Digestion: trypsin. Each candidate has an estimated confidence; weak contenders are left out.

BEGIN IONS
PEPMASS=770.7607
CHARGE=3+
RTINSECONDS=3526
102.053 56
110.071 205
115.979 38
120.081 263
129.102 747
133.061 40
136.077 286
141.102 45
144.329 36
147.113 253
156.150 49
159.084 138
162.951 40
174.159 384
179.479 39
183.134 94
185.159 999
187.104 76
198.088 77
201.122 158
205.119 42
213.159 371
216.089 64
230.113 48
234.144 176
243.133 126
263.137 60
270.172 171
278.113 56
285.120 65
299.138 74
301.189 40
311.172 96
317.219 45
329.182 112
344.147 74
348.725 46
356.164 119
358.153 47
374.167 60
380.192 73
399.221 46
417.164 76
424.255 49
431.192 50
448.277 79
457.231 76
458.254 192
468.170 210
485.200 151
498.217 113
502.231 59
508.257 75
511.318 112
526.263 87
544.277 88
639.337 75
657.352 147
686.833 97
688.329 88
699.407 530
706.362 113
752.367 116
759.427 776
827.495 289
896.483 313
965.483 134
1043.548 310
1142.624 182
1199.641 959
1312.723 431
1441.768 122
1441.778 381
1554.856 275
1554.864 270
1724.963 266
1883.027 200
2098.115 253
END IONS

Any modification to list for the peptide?
Nope.

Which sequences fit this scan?
VLGSASAGILEIGVFHPVDTISK
Confidence in the match: 99%
Competing matches: none found

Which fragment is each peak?
110.071 -> Imm-H, 120.081 -> Imm-F, 129.102 -> y1-H2O, 147.113 -> y1, 213.159 -> b2, 230.113 -> int. ASA, 234.144 -> y2, 329.182 -> int. LGSA, 399.221 -> int. EIGV, 448.277 -> y4, 759.427 -> y7, 896.483 -> y8, 1043.548 -> y9, 1142.624 -> y10, 1199.641 -> y11, 1312.723 -> y12, 1441.768 -> y13, 1554.856 -> y14, 1724.963 -> y16, 1883.027 -> y18, 2098.115 -> y21

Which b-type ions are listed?
b2.